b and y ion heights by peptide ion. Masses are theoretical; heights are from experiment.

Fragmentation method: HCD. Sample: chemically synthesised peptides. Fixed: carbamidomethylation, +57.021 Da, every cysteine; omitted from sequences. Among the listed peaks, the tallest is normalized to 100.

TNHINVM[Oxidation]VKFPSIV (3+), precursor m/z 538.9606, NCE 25
118.0863 76 y1
231.1703 17 y2
353.1568 7 b3
413.6974 5 b7²⁺
415.2551 2 y4
466.2408 9 b4
527.2791 3 b9²⁺
580.2838 8 b5
600.8134 21 b10²⁺
649.3397 4 b11²⁺
679.3522 18 b6
692.8557 100 b12²⁺
749.3978 85 b13²⁺
789.4869 4 y7
826.3876 7 b7
925.4560 21 b8
1053.5510 4 b9

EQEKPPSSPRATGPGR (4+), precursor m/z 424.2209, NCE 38
165.1002 4 y3²⁺
175.1190 16 y1
232.1404 5 y2
329.1932 9 y3
361.5282 6 y11³⁺
386.2146 9 y4
393.8792 16 y12³⁺
406.2303 29 y8²⁺
449.7463 22 y9²⁺
487.2623 7 y5
493.2623 47 y10²⁺
541.7887 100 y11²⁺
558.2994 13 y6
590.3151 79 y12²⁺
654.3625 5 y13²⁺

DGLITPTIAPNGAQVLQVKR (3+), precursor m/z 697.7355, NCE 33
173.0557 4 b2
175.1190 10 y1
286.1397 58 b3
303.2139 3 y2
399.2238 5 b4
402.2823 4 y3
500.2715 5 b5
530.3409 4 y4
605.3568 48 y11²⁺
640.8753 35 y12²⁺
643.4250 13 y5
742.4934 10 y6
796.4676 30 y15²⁺
846.9914 16 y16²⁺
870.5519 11 y7
998.6105 10 y9
1112.6534 5 y10
1209.7062 100 y11
1280.7433 27 y12

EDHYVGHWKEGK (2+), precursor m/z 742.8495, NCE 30
204.1343 43 y2
333.1768 42 y3
382.1357 71 b3
461.2718 30 y4
545.1990 47 b4
552.2853 9 y9²⁺
620.8147 100 y10²⁺
644.2675 30 b5
647.3511 29 y5
669.7968 18 b11²⁺
678.3282 10 y11²⁺
784.4100 11 y6
838.3478 12 b7
841.4315 78 y7
940.4999 70 y8
1024.4271 10 b8
1103.5632 49 y9
1152.5221 11 b9

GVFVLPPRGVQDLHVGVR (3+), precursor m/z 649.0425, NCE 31
157.0972 4 b2
175.1190 4 y1
284.1717 2 y5²⁺
304.1656 27 b3
331.2088 1 y3
340.7137 2 y6²⁺
403.2340 10 b4
430.2773 2 y4
516.3181 1 b5
567.3362 2 y5
618.3520 2 y11²⁺
666.8784 3 y12²⁺
680.4202 9 y6
715.4048 100 y13²⁺
758.4252 1 b14²⁺
771.9468 56 y14²⁺
821.4810 29 y15²⁺
895.0152 20 y16²⁺
923.5057 1 y8
1265.7001 1 b12

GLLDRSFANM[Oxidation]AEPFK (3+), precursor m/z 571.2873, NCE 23
147.1128 3 y1
171.1128 13 b2
278.1661 1 b5²⁺
284.1969 3 b3
294.1812 1 y2
369.6782 4 y6²⁺
391.2340 13 y3
395.2163 1 b7²⁺
399.2238 1 b4
426.6996 9 y7²⁺
430.7349 2 b8²⁺
462.2182 4 y8²⁺
487.7563 3 b9²⁺
520.2766 6 y4
535.7524 1 y9²⁺
555.3250 1 b5
561.2740 11 b10²⁺
579.2684 1 y10²⁺
591.3137 18 y5
596.7926 2 b11²⁺
642.3569 1 b6
657.3190 4 y11²⁺
661.3139 3 b12²⁺
709.8403 1 b13²⁺
714.8325 27 y12²⁺
738.3491 7 y6
771.3745 100 y13²⁺
783.3745 1 b14²⁺
789.4254 6 b7
852.3920 8 y7
860.4625 9 b8
923.4291 4 y8
974.5054 3 b9

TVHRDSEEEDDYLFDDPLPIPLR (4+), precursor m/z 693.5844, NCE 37
175.1190 11 y1
193.1315 1 y3²⁺
201.1234 8 b2
298.2000 4 y5²⁺
338.1823 3 b3
385.2558 26 y3
413.1961 1 b7²⁺
477.7174 3 b8²⁺
498.3398 3 y4
542.2387 1 b9²⁺
595.3926 100 y5
599.7522 6 b10²⁺
609.3104 3 b5
657.2656 60 b11²⁺
696.3423 1 b6
708.4767 3 y6
738.7973 21 b12²⁺
795.3394 4 b13²⁺
805.5294 19 y7
825.3849 4 b7
954.4276 5 b8
1035.5834 1 y9
1083.4701 3 b9
1198.4971 3 b10
1313.5240 18 b11
1476.5874 3 b12

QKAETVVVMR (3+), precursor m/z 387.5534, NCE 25
175.1190 17 y1
203.1176 4 y3²⁺
252.6518 9 y4²⁺
257.1608 1 b2
279.6477 2 b5²⁺
302.1860 1 y5²⁺
306.1594 30 y2
329.1819 3 b6²⁺
405.2278 88 y3
428.2504 2 b8²⁺
457.2405 1 b4
504.2963 100 y4
516.7972 1 y9²⁺
558.2882 12 b5
603.3647 7 y5
657.3566 13 b6
704.4124 3 y6
756.4250 2 b7
833.4550 1 y7
904.4921 1 y8

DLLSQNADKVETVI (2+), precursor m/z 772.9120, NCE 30
132.1019 11 y1
229.1183 100 b2
231.1703 35 y2
342.2024 42 b3
429.2344 12 b4
493.2511 11 b9²⁺
607.3066 8 b11²⁺
657.8304 13 b12²⁺
671.3359 7 b6
803.4509 8 y7
874.4880 10 y8
985.4949 26 b9
988.5309 10 y9
1084.5634 39 b10
1203.6216 18 y11
1213.6060 32 b11
1314.6536 22 b12